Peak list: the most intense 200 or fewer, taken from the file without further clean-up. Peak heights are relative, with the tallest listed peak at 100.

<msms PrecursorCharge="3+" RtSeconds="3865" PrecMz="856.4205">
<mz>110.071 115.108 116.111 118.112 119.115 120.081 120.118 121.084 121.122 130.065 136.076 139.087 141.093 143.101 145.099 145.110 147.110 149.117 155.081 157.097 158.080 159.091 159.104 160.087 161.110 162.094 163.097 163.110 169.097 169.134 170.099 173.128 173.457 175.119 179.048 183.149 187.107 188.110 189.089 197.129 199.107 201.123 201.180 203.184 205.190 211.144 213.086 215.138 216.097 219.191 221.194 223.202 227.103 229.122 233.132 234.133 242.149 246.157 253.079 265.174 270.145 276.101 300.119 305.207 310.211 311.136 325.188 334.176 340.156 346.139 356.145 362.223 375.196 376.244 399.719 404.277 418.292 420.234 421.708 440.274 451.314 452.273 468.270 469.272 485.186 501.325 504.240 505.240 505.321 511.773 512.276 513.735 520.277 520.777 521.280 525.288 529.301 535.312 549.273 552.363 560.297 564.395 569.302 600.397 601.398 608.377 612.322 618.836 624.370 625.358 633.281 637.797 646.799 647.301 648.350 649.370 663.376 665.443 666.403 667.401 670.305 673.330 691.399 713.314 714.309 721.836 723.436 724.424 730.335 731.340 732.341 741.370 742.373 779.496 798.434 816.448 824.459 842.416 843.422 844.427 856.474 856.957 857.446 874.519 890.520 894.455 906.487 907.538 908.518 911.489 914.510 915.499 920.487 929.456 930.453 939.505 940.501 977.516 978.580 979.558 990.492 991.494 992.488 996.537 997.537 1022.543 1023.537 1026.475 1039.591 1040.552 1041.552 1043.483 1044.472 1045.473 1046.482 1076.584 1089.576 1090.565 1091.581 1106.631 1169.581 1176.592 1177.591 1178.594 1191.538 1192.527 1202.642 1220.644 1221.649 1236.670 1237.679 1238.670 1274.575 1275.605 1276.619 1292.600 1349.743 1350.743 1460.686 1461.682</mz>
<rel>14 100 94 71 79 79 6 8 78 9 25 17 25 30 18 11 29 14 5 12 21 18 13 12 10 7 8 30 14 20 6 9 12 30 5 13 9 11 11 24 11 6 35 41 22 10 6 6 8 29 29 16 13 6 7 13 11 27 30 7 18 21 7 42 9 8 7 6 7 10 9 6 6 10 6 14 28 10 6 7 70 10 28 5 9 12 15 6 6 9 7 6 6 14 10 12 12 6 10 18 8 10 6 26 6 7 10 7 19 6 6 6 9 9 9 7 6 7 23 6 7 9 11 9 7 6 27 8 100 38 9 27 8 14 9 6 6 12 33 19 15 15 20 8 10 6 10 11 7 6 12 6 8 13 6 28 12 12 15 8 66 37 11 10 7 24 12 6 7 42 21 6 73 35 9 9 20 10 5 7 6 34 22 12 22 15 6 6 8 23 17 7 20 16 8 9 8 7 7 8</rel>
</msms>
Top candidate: [iTRAQ8plex]-YGSETSDFTVSVFIPEEEAR, probability 99%
Error: +0.6 ppm
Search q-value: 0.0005
Measured neutral mass: 2566.240 Da
Fragment ions:
reporter ion: 115.108
reporter ion: 116.111
reporter ion: 118.112
reporter ion: 119.115
reporter ion: 120.118
reporter ion: 121.122
Imm-Y: 136.076
y1: 175.119
y2: 246.157
int. SVF: 334.176
int. PEE: 356.145
y3: 375.196
a1: 440.274
b1: 468.270
b1+i: 469.272
int. PEEE: 485.186
y4: 504.240
y4+i: 505.240
b2: 525.288
b3: 612.322
y5: 633.281
y6-NH3: 713.314
y6: 730.335
y6+i: 731.340
y6+2i: 732.341
b4: 741.370
b4+i: 742.373
b5: 842.416
y7: 843.422
y7+i: 844.427
b6: 929.456
b6+i: 930.453
y8: 990.492
y8+i: 991.494
b7-H2O: 1026.475
b7: 1044.472
b7+i: 1045.473
b7+2i: 1046.482
y9: 1089.576
y10: 1176.592
y10+i: 1177.591
y10+2i: 1178.594
b8: 1191.538
b9-H2O: 1274.575
b9: 1292.600
b11-H2O: 1460.686
b11-H2O+i: 1461.682

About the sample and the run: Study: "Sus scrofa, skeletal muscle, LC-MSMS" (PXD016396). Organism of origin: Sus scrofa domesticus. The sample: run type: fraction series; strain: Duroc x Landrace x Large White crossbred; material: longissimus dorsi skeletal muscle; multiplexed diets: control (1.31% lysine), lysine deficiency (0.83% lysine), lysine rescue, pooled reference; fraction: 10. Protein digestion was performed with trypsin. Fragmentation: HCD; instrument: Orbitrap Fusion.